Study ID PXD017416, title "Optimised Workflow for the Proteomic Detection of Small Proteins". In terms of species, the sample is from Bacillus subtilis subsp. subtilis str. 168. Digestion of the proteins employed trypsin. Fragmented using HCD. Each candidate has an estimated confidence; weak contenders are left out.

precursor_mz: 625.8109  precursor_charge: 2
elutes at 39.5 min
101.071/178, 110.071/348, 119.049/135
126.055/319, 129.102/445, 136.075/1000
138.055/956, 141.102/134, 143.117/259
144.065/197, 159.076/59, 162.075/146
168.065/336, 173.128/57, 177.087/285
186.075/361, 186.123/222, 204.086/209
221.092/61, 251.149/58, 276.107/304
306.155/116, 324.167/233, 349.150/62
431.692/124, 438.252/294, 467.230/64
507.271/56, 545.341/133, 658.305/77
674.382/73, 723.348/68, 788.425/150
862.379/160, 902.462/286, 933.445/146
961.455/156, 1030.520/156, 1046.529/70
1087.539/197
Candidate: YGQNNERVITG
How sure: secure, 99%
Chemical formula: C52H83N17O19 | Calculated monoisotopic mass: 1249.6051 Da | Precursor error: +1.7 ppm | Backbone bonds with an ion: 9 of 10 | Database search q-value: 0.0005 | Neutral mass: 1249.607 Da
Peak assignments: 177.09 is y_2, 545.34 is y_5, 674.38 is y_6, 788.43 is y_7, 902.46 is y_8, 1030.52 is y_9, 1087.54 is y_10, 221.09 is b_2, 349.15 is b_3, 862.38 is b_7, 431.69 is b_7^2+, 961.46 is b_8, 159.08 is y_2-H2O, 101.07 is imm Q, 136.08 is imm Y